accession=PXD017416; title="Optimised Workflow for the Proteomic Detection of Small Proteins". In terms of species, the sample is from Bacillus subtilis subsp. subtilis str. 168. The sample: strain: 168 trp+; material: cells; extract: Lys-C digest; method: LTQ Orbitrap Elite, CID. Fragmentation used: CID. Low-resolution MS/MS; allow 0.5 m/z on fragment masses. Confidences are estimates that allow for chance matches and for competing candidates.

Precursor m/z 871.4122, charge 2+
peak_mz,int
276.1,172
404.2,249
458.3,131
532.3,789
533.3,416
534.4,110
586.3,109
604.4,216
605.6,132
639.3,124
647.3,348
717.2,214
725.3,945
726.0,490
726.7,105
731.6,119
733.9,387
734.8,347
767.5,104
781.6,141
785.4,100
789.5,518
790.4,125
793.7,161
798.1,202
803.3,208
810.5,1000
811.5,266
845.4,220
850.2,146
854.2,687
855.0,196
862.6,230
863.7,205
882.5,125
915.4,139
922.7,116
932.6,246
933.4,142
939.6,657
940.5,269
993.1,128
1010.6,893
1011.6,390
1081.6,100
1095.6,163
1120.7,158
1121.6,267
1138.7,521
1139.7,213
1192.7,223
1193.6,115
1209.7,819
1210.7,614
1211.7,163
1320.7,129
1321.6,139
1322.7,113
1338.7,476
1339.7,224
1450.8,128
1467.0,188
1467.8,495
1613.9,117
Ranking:
- FQQEAQAEYDQTRK, probability 99%
Molecular formula: C74H112N22O27; Calculated mass: 1740.8067 Da; Share of listed intensity explained: 61%; Backbone bonds with an ion: 10 of 13; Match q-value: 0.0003; Source protein: Peptide chain release factor 1 (prfA, P45872); Location: 280-293; Taxon: Bacillus subtilis; Order taken from the database: Q11-K14
Fragment assignments:
276.1 → b2
404.2 → b3 or y3
532.3 → y4
586.3 → b5-18
604.4 → b5
647.3 → y5
733.9 → y12^2
785.4 → b7-18
798.1 → y13^2
803.3 → b7
810.5 → y6
811.5 → y6 iso1
862.6 → p-18^2
915.4 → b8-17
932.6 → b8
933.4 → b8 iso1
939.6 → y7
940.5 → y7 iso1
1010.6 → y8
1011.6 → y8 iso1
1095.6 → b9
1120.7 → y9-18
1121.6 → y9-17
1138.7 → y9
1139.7 → y9 iso1
1192.7 → b10-18 or y10-17
1209.7 → y10
1210.7 → y10 iso1
1320.7 → b11-18 or y11-18
1321.6 → b11-17 or y11-17
1338.7 → y11
1339.7 → y11 iso1
1467.0 → y12